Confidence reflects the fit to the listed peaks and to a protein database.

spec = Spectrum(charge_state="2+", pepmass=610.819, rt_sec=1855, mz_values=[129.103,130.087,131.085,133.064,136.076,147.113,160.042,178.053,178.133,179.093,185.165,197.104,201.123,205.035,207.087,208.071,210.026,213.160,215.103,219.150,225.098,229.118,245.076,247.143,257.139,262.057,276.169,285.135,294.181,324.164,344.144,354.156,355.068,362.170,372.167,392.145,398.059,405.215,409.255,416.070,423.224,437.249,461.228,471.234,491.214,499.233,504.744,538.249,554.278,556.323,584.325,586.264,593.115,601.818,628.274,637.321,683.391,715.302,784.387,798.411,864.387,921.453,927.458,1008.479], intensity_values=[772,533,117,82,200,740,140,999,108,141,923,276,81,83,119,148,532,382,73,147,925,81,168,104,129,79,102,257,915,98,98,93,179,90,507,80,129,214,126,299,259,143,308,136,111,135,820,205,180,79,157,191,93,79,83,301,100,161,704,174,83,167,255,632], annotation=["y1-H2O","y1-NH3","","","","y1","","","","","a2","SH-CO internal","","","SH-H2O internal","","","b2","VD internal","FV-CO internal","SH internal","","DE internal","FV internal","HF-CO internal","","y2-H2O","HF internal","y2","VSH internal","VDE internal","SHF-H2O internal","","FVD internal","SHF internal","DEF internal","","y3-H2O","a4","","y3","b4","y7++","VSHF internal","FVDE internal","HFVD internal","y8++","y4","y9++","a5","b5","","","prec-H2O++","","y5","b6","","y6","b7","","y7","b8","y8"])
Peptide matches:
1) LVSHFVDEFK (confidence 99%)
Mods: none
Intensity explained: 76%
Organism: Dictyostelium discoideum
Stretches of unproven order: none

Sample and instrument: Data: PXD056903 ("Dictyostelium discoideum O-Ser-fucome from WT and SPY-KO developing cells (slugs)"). In terms of species, the sample is from Dictyostelium discoideum. The sample: strain: AX3; genotype: wild type; treatment: immunoprecipitation with anti-O-Ser-fucose antibody; extract: anti-FOS immunoprecipitate. Protease for the digest: trypsin. Fragment spectra were generated by HCD and measured on Q Exactive Plus.